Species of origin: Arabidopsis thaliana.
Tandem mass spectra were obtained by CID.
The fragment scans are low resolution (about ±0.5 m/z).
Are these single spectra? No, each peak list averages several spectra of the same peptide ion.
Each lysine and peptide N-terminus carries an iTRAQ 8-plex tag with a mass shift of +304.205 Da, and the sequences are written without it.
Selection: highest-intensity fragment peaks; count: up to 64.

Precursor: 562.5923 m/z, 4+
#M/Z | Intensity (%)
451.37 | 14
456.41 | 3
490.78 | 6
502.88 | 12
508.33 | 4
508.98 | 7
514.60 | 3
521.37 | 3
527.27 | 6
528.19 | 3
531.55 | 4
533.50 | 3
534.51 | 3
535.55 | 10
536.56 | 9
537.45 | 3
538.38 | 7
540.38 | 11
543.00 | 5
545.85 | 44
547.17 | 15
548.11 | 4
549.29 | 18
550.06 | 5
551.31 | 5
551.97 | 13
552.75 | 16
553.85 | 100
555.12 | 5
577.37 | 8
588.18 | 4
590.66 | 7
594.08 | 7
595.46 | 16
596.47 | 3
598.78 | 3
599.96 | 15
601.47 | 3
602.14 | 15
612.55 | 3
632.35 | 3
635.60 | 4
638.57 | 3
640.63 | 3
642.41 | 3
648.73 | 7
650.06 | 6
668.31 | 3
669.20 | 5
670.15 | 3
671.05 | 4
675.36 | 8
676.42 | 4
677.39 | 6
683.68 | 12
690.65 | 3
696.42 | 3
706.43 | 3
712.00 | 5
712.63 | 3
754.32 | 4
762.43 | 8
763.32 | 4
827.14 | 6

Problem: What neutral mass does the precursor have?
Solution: 2246.340 Da, the result of (m/z minus 1.00728) times 4.

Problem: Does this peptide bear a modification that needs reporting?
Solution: No, none.

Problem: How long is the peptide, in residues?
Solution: Length: 13 residues.

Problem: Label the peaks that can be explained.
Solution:
mz,ion
451.37,y1 +K
538.38,y2 +S
595.46,y3 +G
502.88,b4++
552.75,b5++ +V
602.14,b6++ +V
683.68,b7++ +Y
577.37,y3-H2O
596.47,y3 13C

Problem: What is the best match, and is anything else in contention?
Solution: KGPLVVYGTEGSK
Estimated probability: 0.99